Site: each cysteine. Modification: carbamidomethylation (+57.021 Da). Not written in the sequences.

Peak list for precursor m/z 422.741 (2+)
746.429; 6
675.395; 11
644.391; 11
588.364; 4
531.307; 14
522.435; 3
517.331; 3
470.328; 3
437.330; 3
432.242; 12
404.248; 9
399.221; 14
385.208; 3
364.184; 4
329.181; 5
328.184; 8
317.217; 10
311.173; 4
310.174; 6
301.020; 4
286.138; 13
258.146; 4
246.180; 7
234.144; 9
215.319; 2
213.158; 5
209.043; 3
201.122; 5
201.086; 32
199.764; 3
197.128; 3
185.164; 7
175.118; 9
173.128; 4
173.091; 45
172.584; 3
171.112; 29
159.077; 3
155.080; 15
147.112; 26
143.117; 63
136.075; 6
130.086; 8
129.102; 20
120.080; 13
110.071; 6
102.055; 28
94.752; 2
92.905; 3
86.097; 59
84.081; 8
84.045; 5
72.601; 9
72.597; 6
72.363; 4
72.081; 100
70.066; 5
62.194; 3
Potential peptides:
1) AEIVDAVK (prob. 99%)
Molecular formula: C37H65N9O13 | Matched intensity: 74% | Backbone bonds with an ion: 6 of 7 | Order taken from the database: A1-E2
Marked peaks:
Imm-V	72.081
Imm-E-H2O	84.045
Imm-K-NH3	84.081
Imm-L/I	86.097
Imm-E	102.055
y1-H2O	129.102
y1-NH3	130.086
int. AV-CO	143.117
y1	147.112
int. AV	171.112
a2	173.091
int. IV-CO	185.164
b2	201.086
int. IV	213.158
y2	246.180
int. VDA	286.138
y3	317.217
int. IVD	328.184
int. VDAV	385.208
int. IVDA	399.221
y4	432.242
y5	531.307
y6	644.391

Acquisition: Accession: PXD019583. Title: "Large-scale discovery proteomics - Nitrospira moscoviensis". Species sampled: Nitrospira moscoviensis. The sample: run type: fraction series; strain: M-1; genome: NZ_CP011801.1; material: cells; medium: NOB mineral salts medium with nitrite; setting: membrane bioreactor, steady state; extract: soluble protein fraction, high pH reversed-phase fractionated; fraction: high pH fraction 8. The digestion used trypsin. Analysis was carried out on Q Exactive.